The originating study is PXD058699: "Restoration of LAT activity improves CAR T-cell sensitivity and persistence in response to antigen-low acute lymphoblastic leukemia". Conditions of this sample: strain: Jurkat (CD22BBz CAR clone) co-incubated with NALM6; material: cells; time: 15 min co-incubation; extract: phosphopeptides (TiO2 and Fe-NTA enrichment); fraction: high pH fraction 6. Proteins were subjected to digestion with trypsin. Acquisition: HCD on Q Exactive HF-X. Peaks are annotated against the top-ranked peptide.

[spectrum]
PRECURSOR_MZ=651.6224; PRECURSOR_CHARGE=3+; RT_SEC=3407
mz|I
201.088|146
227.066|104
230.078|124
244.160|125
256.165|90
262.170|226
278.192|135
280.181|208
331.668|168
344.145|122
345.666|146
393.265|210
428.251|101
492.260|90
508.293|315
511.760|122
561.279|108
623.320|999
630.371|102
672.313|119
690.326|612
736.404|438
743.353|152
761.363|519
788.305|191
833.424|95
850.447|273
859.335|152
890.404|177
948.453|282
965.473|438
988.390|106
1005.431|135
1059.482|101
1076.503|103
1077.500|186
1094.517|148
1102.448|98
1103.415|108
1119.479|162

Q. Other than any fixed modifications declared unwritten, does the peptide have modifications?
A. Yes. Modification(s): a SILAC label on K1, phosphorylation on S5 and a SILAC label on K16.

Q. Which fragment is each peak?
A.
  280.181 y2 +EK[+4.0251]
  393.265 y3 +L
  508.293 y4 +D
  623.320 y5 +D
  736.404 y6 +L
  850.447 y7 +N
  965.473 y8 +D
  1094.517 y9 +E
  262.170 b2 +K[+4.0251]E
  492.260 b4 +TE
  788.305 b6 +S[+79.9663]E
  859.335 b7 +A
  988.390 b8 +E
  1103.415 b9 +D
  833.424 y7-NH3
  948.453 y8-NH3
  1076.503 y9-H2O
  1077.500 y9-NH3
  244.160 b2-H2O
  561.279 b5-H3PO4
  690.326 b6-H3PO4
  345.666 b6-H3PO4²⁺
  761.363 b7-H3PO4
  890.404 b8-H3PO4
  1005.431 b9-H3PO4
  1119.479 b10-H3PO4
  201.088 internal EA
  230.078 internal DN
  344.145 internal LDD

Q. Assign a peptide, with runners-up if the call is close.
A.
1. K[+4.0251]ETES[+79.9663]EAEDNLDDLEK[+4.0251]: 90%
2. K[+4.0251]ET[+79.9663]ESEAEDNLDDLEK[+4.0251]: 5%
Localization is not certain.